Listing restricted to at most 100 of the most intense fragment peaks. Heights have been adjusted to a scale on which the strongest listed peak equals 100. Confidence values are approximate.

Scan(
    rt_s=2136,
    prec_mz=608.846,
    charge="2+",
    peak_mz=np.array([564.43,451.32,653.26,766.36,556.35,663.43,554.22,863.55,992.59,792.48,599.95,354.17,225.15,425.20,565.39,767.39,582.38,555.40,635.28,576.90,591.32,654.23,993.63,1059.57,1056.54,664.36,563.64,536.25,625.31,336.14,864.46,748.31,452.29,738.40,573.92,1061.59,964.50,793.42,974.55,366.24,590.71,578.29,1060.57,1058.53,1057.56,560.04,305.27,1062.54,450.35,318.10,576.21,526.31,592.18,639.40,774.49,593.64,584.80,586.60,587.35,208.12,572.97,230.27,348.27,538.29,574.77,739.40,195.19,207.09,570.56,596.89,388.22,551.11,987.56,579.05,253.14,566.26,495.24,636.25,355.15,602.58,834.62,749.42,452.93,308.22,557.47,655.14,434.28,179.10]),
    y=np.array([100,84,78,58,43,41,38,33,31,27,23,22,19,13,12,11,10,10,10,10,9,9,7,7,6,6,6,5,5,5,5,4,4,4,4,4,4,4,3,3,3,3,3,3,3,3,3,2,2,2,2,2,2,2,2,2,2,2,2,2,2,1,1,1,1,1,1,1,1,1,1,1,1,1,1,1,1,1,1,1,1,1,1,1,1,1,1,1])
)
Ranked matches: {"SHEAEVLK[TMTpro]": "99%"}
Theoretical neutral mass: 1215.6784 Da | Intensity explained: 84% | Bond coverage: 6 of 7 | Protein: Stathmin (STMN1, P16949) | Measured neutral mass: 1215.677 Da | Stretches of unproven order: S1-H2
Ion assignments: y1 451.32, y2 564.43, y3 663.43, y4 792.48, y5 863.55, y6 992.59, b2 225.15, b3 354.17, b4 425.20, b5 554.22, b6 653.26, b7 766.36, y6-H2O 974.55, y7-H2O 2+ 556.35, b3-H2O 336.14, b5-H2O 536.25, b6-H2O 635.28, b7-H2O 748.31, a5 526.31, a6 625.31, a7 738.40, precursor-H2O 2+ 599.95, b3 M+1 355.15, y1 M+1 452.29, b5 M+1 555.40, y2 M+1 565.39, b6-H2O M+1 636.25, b6 M+1 654.23, y3 M+1 664.36, b7-H2O M+1 749.42, b7 M+1 767.39, y4 M+1 793.42, y5 M+1 864.46, y6 M+1 993.63

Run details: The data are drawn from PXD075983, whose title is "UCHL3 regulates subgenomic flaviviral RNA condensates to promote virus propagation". Sample from Homo sapiens. The study asks which host proteins associate with Zika virus subgenomic flaviviral RNA (sfRNA) during infection. HEK293 cells expressing a BoxB-tagged sfRNA or a control RNA motif together with the BASU biotin ligase were infected with Zika virus or mock-infected, and biotinylated proteins were captured on streptavidin and quantified by isobaric-labelled LC-MS/MS. Biotin-labelled proteins captured on streptavidin magnetic beads, eluted by boiling, digested, TMT labelled, peptides fractionated; LC-MS/MS on Q Exactive Orbitrap. The sample: strain: HEK293; material: streptavidin pulldown of cell lysate; extract: biotinylated proteins (BASU proximity labelling, streptavidin enrichment); mixed conditions: ZIKV sfRNA-BoxB or control RNA motif, Zika virus or mock infection. The proteins were cleaved with trypsin. Setup: Q Exactive HF, CID. The fragment scans are low resolution (about ±0.5 m/z).